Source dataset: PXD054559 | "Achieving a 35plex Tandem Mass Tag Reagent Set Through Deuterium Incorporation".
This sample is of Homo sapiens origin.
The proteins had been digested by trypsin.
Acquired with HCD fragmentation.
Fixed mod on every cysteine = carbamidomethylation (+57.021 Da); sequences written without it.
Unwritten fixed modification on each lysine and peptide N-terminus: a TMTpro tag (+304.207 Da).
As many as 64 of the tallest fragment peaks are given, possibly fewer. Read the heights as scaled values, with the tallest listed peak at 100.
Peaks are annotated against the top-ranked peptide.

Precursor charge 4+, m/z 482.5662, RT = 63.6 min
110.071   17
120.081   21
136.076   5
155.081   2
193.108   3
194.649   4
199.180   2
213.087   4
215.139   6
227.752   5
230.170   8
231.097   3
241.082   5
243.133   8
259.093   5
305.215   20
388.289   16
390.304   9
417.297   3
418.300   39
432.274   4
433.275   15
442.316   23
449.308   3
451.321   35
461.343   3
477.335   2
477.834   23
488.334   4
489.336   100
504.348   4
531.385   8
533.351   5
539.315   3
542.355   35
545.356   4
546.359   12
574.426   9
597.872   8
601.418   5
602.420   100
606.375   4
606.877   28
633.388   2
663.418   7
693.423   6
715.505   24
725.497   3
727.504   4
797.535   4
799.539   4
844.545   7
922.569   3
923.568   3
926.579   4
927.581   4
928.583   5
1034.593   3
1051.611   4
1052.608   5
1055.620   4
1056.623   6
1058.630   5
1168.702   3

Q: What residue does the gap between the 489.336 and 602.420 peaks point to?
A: The two peaks differ by 113.084; this matches leucine or isoleucine (L/I), residue mass 113.084.

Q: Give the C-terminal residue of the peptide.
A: K, lysine.

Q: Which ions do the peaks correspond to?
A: y(1) +K (451.321), y(2)^2 +K (442.316), y(3)^2 +A (477.834), y(4)^2 +E (542.355), y(5)^2 +E (606.877), y(6)^2 +L (663.418), b(1) +I (418.300), b(2) +A (489.336), b(3) +L (602.420), b(4) +L (715.505), b(5) +E (844.545), y(4)-H2O^2 (533.351), y(5)-H2O^2 (597.872), a(1) (390.304), a(2) (461.343), a(3) (574.426), internal LE-CO (215.139), internal EE-CO (231.097), internal EE-H2O (241.082), internal LE (243.133), internal EE (259.093), internal AK (504.348), internal EAK (633.388), whole tag (305.215)

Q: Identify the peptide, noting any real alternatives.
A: IALLEEAKK (confidence 99%)